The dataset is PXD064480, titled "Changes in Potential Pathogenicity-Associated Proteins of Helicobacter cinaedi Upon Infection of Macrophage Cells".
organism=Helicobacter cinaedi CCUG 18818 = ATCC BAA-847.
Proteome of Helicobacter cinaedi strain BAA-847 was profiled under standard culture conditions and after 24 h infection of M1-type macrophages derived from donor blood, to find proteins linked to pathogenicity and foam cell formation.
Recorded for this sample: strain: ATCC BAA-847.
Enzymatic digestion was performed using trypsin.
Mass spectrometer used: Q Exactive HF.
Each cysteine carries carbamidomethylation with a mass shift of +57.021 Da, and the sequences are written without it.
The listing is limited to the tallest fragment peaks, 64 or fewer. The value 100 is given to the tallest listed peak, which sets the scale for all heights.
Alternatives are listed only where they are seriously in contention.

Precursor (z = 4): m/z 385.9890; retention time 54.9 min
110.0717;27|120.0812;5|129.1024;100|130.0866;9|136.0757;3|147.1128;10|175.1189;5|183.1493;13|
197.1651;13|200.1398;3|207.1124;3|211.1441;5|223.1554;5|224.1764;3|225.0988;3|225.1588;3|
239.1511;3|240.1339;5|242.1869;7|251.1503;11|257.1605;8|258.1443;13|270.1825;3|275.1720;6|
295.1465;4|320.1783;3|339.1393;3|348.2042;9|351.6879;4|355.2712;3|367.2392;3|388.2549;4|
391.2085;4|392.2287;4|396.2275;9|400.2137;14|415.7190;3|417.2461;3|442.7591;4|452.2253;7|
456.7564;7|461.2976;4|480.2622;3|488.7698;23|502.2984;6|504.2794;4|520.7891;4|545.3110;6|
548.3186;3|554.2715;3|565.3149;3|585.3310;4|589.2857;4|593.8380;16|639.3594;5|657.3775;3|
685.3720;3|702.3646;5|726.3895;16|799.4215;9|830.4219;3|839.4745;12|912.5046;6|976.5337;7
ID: IKIPLHLSHNIQK
Probability: 99%
Modifications: none; Formula: C71H121N21O17; Mass error: +1.3 ppm; Backbone bonds with an ion: 11 of 12; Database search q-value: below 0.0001; Species: Helicobacter cinaedi
Labelled peaks: 147.1128 y1; 275.1720 y2; 388.2549 y3; 502.2984 y4; 639.3594 y5; 726.3895 y6; 839.4745 y7; 976.5337 y8; 488.7698 y8 2+; 545.3110 y9 2+; 593.8380 y10 2+; 396.2275 y10 3+; 242.1869 b2; 355.2712 b3; 129.1024 y1-H2O; 130.0866 y1-NH3; 257.1605 y2-H2O; 258.1443 y2-NH3; 585.3310 y10-NH3 2+; 224.1764 b2-H2O; 225.1588 b2-NH3; 339.1393 internal-SHN; 348.2042 internal-PLH; 452.2253 internal-LSHN; 548.3186 internal-PLHLS; 110.0717 imm(H)